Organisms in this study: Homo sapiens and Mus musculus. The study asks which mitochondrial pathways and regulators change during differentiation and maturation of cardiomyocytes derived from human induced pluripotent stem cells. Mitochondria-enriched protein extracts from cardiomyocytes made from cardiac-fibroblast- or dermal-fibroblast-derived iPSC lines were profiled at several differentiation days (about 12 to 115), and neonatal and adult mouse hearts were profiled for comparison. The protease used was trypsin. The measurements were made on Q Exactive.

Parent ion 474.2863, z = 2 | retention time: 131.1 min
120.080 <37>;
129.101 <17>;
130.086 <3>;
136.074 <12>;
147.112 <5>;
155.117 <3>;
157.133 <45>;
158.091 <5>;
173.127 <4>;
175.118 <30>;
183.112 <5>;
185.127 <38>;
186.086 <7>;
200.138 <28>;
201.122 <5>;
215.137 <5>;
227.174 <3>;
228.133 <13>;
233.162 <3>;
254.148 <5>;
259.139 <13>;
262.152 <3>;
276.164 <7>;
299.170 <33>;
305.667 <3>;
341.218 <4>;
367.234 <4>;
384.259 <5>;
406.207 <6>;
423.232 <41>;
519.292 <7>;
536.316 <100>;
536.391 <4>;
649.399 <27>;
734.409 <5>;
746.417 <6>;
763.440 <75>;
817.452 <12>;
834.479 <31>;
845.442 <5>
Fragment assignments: 175.118: y1 | 276.164: y2 | 423.232: y3 | 536.316: y4 | 649.399: y5 | 763.440: y6 | 834.479: y7 | 185.127: b2 | 299.170: b3 | 158.091: y1-NH3 | 259.139: y2-NH3 | 406.207: y3-NH3 | 519.292: y4-NH3 | 746.417: y6-NH3 | 817.452: y7-NH3 | 157.133: a2 | 186.086: int(AN) | 200.138: int(NI-CO) | 227.174: int(IL) | 228.133: int(NI) | 341.218: int(NIL) | 120.080: imm. F
Leading candidate: LANILFTR
ID confidence: confident, 98%
Alternative assignments: none in contention
Mods: none
Elemental formula: C44H74N12O11
Mass error: -2.1 ppm
Intensity explained: 85%
Bonds covered: 7 of 7
Observed mass: 946.558 Da
Residues the ladder does not order: none